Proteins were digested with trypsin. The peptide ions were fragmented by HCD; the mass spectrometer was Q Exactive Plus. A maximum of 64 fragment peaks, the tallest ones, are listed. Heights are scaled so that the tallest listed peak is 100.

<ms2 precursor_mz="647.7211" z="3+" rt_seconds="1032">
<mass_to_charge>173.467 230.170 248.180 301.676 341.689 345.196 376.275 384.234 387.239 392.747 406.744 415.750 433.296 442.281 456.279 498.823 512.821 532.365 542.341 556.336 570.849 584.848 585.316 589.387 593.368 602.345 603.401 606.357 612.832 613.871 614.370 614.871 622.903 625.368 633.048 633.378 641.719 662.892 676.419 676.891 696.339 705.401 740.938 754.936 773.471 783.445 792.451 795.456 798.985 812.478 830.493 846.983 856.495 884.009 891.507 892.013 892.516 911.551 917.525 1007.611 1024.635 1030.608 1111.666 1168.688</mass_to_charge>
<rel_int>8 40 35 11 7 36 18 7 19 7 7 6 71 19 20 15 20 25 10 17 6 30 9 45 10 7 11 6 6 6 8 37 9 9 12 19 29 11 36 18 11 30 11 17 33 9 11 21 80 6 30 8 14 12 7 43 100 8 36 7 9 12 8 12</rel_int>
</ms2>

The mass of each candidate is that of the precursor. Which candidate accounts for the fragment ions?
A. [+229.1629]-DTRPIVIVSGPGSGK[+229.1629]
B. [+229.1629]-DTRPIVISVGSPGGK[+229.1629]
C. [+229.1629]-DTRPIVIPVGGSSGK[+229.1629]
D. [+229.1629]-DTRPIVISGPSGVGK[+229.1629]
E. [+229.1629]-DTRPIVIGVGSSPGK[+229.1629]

D - [+229.1629]-DTRPIVISGPSGVGK[+229.1629].

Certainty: high, 99%
Labelled peaks: cleaved tag (230.17) | b3^2 (301.68) | b4-NH3^2 (341.69) | b1 (345.20) | y1 (376.28) | y6^2 (387.24) | b5^2 (406.74) | y7^2 (415.75) | y2 (433.30) | b6^2 (456.28) | b7^2 (512.82) | y3 (532.37) | b8^2 (556.34) | b9^2 (584.85) | b3-NH3 (585.32) | y4 (589.39) | b3 (602.35) | b10^2 (633.38) | parent-H2O^3 (641.72) | y5 (676.42) | b11^2 (676.89) | b12^2 (705.40) | b13^2 (754.94) | y6 (773.47) | b14^2 (783.45) | b5-NH3 (795.46) | y14^2 (798.99) | b5 (812.48) | y7 (830.49) | b6 (911.55) | y8 (917.53) | b7-NH3 (1007.61) | b7 (1024.64) | y9 (1030.61) | b8 (1111.67) | b9 (1168.69)